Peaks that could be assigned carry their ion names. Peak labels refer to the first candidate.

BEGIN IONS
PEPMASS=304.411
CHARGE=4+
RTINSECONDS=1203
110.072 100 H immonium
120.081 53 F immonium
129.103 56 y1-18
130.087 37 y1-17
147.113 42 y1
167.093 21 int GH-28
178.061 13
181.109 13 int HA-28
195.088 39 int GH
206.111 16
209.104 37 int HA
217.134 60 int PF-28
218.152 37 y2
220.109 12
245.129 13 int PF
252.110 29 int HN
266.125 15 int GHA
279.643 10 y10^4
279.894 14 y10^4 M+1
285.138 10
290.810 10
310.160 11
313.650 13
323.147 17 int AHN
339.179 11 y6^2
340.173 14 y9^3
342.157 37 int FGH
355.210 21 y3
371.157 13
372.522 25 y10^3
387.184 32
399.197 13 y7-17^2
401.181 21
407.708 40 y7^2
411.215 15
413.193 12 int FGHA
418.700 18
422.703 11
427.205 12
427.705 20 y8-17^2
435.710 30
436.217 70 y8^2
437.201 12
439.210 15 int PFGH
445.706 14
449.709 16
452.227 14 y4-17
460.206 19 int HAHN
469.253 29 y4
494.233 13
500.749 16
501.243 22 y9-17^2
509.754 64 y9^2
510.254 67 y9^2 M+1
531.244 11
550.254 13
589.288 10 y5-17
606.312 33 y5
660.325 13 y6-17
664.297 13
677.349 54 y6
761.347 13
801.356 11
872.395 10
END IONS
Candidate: VPFGHAHNHAK
P(correct): 0.99
Modifications: none; Bond coverage: 10 of 10; Taxon: Homo sapiens; Observed mass: 1213.615 Da; Order not fixed by the main ion series: none

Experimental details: Species of origin: Homo sapiens. The peptides come from proteins digested with trypsin. Fragmented using HCD.